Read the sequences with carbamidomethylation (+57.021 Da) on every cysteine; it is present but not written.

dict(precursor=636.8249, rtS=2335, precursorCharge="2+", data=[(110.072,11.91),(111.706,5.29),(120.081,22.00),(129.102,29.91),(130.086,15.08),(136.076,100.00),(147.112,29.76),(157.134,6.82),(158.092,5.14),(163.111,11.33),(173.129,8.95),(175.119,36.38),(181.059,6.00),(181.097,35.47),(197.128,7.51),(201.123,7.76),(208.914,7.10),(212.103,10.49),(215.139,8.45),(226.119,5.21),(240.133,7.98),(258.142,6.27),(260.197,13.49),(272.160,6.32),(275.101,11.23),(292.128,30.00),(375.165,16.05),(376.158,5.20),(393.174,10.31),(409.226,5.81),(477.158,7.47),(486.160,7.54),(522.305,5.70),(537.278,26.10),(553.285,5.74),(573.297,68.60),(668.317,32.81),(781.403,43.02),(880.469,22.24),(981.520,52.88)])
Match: YQTVIMGASFR
Est. probability: 99%
Modifications: none | Monoisotopic mass: 1271.6332 Da | Error: +1.6 ppm | Intensity explained: 56% | Order taken from the database: Y1-Q2, G7-F10
Labelled peaks:
- Y immonium, 136.076
- y9, 981.520
- y7, 781.403
- y1, 175.119
- y6, 668.317
- b2, 292.128
- y5, 537.278
- y8, 880.469
- F immonium, 120.081
- b3-H2O, 375.165
- b2-NH3, 275.101
- b3, 393.174
- TV-CO internal, 173.129
- TV internal, 201.123
- y1-NH3, 158.092

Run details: Protease used: trypsin. The mass spectrometer used was Q Exactive, with HCD as the fragmentation method.